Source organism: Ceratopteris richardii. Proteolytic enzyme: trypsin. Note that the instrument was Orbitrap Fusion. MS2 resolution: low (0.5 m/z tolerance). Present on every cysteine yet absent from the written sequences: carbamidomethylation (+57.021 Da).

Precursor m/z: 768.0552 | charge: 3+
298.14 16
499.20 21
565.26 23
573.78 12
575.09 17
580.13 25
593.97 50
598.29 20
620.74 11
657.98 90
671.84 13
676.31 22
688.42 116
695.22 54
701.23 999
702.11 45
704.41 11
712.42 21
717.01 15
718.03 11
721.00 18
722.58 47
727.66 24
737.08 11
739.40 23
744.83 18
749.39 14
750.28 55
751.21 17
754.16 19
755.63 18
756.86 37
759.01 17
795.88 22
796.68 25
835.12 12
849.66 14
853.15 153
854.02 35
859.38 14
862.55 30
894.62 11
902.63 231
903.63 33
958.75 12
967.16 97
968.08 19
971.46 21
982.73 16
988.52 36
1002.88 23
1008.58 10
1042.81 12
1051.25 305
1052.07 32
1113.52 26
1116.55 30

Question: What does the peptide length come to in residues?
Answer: Residues: 20.

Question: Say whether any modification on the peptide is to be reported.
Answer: Negative.

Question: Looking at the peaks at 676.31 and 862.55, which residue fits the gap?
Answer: The gap amounts to 186.24; the matching residue is tryptophan (W) at residue mass 186.08.

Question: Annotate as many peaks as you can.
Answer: 676.31 (y6) | 862.55 (y7 +W) | 593.97 (y10^2 +PQV) | 657.98 (y11^2 +K) | 722.58 (y12^2 +E) | 795.88 (y13^2 +F) | 853.15 (y14^2 +N) | 902.63 (y15^2 +V) | 967.16 (y16^2 +E) | 1002.88 (y17^2 +A) | 1051.25 (y18^2 +P) | 701.23 (y18^3) | 499.20 (b5) | 712.42 (b7 +VN) | 988.52 (b9 +FE) | 1116.55 (b10 +K) | 971.46 (b9-NH3)

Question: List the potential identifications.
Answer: {"SNPAEVNFEKPQVWTAPYPK": "very high, 99%"}

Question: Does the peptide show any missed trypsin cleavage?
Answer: There are none.

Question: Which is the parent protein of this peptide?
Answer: Ycf54 (KP509_30G052300, A0A8T2R409), residues 188 to 207.

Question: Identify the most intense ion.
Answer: m/z 701.23 = y18^3; the last 18 residues (PAEVNFEKPQVWTAPYPK), charge 3+.